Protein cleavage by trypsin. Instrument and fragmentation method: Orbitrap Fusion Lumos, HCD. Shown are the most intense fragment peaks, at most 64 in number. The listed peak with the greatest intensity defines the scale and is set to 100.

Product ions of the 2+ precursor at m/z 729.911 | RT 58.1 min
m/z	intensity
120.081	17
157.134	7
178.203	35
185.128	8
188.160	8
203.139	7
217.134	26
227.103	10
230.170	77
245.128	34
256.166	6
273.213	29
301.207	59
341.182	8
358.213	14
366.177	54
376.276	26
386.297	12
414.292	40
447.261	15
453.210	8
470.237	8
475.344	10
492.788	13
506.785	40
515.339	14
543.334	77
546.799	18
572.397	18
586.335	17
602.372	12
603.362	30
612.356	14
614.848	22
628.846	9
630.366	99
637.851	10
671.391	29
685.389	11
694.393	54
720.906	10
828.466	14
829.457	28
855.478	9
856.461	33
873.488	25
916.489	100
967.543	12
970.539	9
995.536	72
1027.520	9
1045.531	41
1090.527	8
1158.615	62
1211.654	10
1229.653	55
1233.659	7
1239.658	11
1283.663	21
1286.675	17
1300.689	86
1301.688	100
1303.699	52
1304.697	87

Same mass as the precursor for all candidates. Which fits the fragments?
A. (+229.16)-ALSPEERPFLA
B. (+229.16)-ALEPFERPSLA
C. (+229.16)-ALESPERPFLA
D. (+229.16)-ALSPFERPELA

Option C. For the b and y ions, the match counts are 11 for A, 9 for B, 15 for C and 7 for D.

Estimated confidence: 0.99
Annotation: Imm-F at 120.081, y2-H2O at 185.128, y2 at 203.139, int PF-CO at 217.134, int PE at 227.103, cleaved tag at 230.170, int PF at 245.128, a1 at 273.213, b1 at 301.207, int PFL at 358.213, a2 at 386.297, b2 at 414.292, y4 at 447.261, int SPER at 470.237, b7 2+ at 506.785, a3 at 515.339, b3 at 543.334, b8-NH3 2+ at 546.799, y5-NH3 at 586.335, a4 at 602.372, y5 at 603.362, b4-H2O at 612.356, b9 2+ at 628.846, b4 at 630.366, b10 2+ at 685.389, parent-H2O 2+ at 720.906, a6 at 828.466, y7 at 829.457, b6 at 856.461, y8 at 916.489, b7-NH3 at 995.536, y9-H2O at 1027.520, y9 at 1045.531, y10 at 1158.615, b9-NH3 at 1239.658